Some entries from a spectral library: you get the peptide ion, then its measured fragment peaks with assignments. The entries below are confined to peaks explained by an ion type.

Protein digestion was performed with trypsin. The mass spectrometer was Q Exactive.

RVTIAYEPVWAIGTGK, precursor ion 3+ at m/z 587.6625
1029.57; 157 [b9]
1001.58; 191 [a9]
928.53; 307 [y9]
833.45; 999 [b7]
831.47; 110 [y8]
805.46; 485 [a7]
732.40; 604 [y7]
714.39; 49 [y7-H2O]
704.41; 553 [b6]
687.38; 20 [b6-NH3]
676.41; 307 [a6]
567.33; 18 [PVWAI internal]
546.32; 260 [y6]
541.35; 640 [b5]
528.31; 21 [y6-H2O]
524.32; 38 [b5-NH3]
513.35; 148 [a5]
475.29; 240 [y5]
470.31; 97 [b4]
457.28; 39 [y5-H2O]
454.25; 146 [PVWA internal]
442.31; 32 [a4]
383.21; 60 [PVW internal]
362.20; 229 [y4]
357.19; 15 [VWA internal]
344.19; 65 [y4-H2O]
305.18; 64 [y3]
293.11; 40 [YE internal]
258.12; 57 [WA internal]
235.11; 20 [AY internal]
215.14; 19 [TI internal]
207.11; 22 [AY-CO internal]
204.13; 92 [y2]
201.12; 23 [VT internal]
197.13; 101 [PV internal]
187.14; 153 [TI-CO internal]
169.13; 222 [PV-CO internal]
159.09; 174 [imm W]
147.11; 63 [y1]
136.08; 334 [imm Y]
130.09; 29 [y1-NH3]
129.10; 77 [y1-H2O]
Chance of being right: 99%